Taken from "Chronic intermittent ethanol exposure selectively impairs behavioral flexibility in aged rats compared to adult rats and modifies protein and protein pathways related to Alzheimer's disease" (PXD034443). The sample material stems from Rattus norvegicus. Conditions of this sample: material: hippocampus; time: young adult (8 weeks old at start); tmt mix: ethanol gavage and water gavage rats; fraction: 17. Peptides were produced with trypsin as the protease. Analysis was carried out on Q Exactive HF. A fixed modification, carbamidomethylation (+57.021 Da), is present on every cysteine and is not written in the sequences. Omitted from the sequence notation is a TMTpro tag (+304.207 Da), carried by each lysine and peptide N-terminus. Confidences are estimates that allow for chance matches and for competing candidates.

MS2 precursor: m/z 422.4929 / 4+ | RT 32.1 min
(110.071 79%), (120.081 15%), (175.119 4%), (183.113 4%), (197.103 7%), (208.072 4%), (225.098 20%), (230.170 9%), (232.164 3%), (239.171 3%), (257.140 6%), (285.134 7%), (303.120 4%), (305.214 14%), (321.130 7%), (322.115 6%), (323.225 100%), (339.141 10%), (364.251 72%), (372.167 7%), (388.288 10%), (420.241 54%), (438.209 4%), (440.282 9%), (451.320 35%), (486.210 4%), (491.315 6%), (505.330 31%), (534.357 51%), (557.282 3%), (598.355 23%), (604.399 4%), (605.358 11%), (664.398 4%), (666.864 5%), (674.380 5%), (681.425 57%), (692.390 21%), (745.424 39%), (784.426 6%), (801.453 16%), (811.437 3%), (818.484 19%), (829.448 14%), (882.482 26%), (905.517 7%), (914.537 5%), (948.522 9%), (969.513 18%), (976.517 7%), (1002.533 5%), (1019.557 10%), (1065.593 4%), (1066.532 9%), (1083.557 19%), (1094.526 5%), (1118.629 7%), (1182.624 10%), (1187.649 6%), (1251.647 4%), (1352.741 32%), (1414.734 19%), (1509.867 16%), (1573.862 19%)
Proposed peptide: LSVNSHFM[Oxidation]K (high)
Formula: C63[13C]14H125N15[15N]4O20S | Calculated monoisotopic mass: 1685.9420 Da | Error: +0.3 ppm | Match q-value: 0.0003 | Stretches of unproven order: L1-S2
Ion assignments: 451.320 y1 | 598.355 y2 | 745.424 y3 | 882.482 y4 | 969.513 y5 | 1083.557 y6 | 1182.624 y7 | 505.330 b2 | 604.399 b3 | 534.357 y2-CH4SO | 681.425 y3-CH4SO | 818.484 y4-CH4SO | 905.517 y5-CH4SO | 1019.557 y6-CH4SO | 1066.532 y6-NH3 | 1118.629 y7-CH4SO | 1251.647 y8-H2O | 321.130 int NSH-H2O | 339.141 int NSH | 372.167 int SHF | 438.209 int VNSH | 486.210 int NSHF | 110.071 immonium H | 120.081 immonium F | 305.214 cleaved tag